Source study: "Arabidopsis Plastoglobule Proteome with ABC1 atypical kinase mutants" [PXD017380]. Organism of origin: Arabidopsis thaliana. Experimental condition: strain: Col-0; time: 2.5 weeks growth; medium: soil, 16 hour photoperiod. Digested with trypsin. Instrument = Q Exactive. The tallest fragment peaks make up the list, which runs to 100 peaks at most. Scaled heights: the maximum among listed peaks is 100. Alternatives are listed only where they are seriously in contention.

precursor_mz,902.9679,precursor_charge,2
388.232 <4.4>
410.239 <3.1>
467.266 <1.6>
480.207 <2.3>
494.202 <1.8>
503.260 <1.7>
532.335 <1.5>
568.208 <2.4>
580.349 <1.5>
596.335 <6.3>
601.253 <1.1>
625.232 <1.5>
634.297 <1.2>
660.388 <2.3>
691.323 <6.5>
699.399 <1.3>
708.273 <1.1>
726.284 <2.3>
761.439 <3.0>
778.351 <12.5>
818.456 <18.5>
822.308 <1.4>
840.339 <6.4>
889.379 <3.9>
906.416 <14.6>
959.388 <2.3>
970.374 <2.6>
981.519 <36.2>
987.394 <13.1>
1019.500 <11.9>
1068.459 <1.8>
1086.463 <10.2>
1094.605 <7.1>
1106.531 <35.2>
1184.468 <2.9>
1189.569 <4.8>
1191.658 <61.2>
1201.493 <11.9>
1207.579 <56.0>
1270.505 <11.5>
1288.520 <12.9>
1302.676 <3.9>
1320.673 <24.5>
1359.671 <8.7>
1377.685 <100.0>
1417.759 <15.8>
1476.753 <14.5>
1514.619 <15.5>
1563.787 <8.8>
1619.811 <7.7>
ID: GLASVGLTSLQSGMDNVR, probability 99%
Modifications: none; Calculated mass: 1803.9149 Da; Precursor mass error: +3.5 ppm; Explained intensity: 55%; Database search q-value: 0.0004; Observed mass: 1803.921 Da; Residues whose order the peaks leave open: G1-A3, N16-R18
Fragment ions:
mz,ion
388.232,y3
410.239,b5-H2O
467.266,b6-H2O
503.260,y4
580.349,b7-H2O
634.297,y5
691.323,y6
699.399,b8
778.351,y7
889.379,y8-NH3
906.416,y8
1019.500,y9
1106.531,y10
1189.569,y11-H2O
1207.579,y11
1302.676,b14
1320.673,y12
1359.671,y13-H2O
1377.685,y13
1476.753,y14
1563.787,y15
Likely interfering peptide: NDNSHGTNFVDSPEPIYGTQFLPR (3+), giving b6 625.232, y5 660.388, b7 726.284, y6 761.439, y7 818.456, y8 981.519, b9 987.394, b10 1086.463, y9 1094.605, y10 1191.658, b11 1201.493, b12 1288.520, y12 1417.759, b14 1514.619, y14 1619.811